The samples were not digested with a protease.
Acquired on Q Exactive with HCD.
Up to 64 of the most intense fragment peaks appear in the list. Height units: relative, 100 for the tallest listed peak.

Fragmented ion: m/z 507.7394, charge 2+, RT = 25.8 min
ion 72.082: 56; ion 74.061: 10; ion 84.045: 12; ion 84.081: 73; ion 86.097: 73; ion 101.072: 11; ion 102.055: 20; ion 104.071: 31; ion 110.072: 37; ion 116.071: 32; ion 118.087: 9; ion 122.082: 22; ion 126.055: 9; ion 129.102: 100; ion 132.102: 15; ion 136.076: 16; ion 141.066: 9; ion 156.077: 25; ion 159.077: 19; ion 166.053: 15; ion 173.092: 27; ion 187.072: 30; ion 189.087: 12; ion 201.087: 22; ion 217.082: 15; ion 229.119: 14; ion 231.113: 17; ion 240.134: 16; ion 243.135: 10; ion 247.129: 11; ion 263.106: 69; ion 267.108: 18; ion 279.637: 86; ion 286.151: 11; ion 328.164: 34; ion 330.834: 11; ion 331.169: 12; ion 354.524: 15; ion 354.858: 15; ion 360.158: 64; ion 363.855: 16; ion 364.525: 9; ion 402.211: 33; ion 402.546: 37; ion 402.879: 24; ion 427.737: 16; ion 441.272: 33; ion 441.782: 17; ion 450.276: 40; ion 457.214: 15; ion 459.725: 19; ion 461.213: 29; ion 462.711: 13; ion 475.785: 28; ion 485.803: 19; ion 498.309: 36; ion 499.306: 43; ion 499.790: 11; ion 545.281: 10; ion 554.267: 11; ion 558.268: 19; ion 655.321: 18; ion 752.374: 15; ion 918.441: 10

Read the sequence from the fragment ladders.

Neutral mass 1013.464 Da (precursor m/z 507.7394, 2+).

The y series goes from the C-terminus, and its starting value is water plus a proton (19.018):
y1 166.053: +147.035 = M(+15.99)
y2 263.106: +97.053 = P
y3 360.158: +97.052 = P
y4 457.214: +97.056 = P
y5 554.267: +97.053 = P
What is left from the last y ion to MH+: 460.20 = a stretch of undetermined residues

b ladder as read from the N-terminus, with a proton (1.007) as the base:
b2 267.108: +266.101 = a gap, perhaps E + H
b4 461.213: +194.105 = possibly P + P
b5 558.268: +97.055 = P
b6 655.321: +97.053 = P
b7 752.374: +97.053 = P
The last b ion falls 244.09 short of MH+ minus water, which corresponds to a gap, perhaps D + E, or M(+15.99) + P

Reading, N- to C-terminus: [gap 266.101][gap 194.105]PPPPM(+15.99) (unresolved stretches are given as masses).

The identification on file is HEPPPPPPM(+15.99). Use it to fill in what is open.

266.101 = HE (calculated 266.102)
194.105 = PP (calculated 194.106)
The whole peptide comes to 1013.464 Da, against 1013.464 measured.

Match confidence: confident, 99%
Annotated peaks: b5^2 = 279.637; y2 = 263.106; y3 = 360.158; imm(H) = 110.072; b6^2 = 328.164; b4 = 461.213; imm(E) = 102.055; b5 = 558.268; b6 = 655.321; b2 = 267.108; b4^2 = 231.113; y1 = 166.053; b7 = 752.374; y4 = 457.214; imm(E-18) = 84.045; y5 = 554.267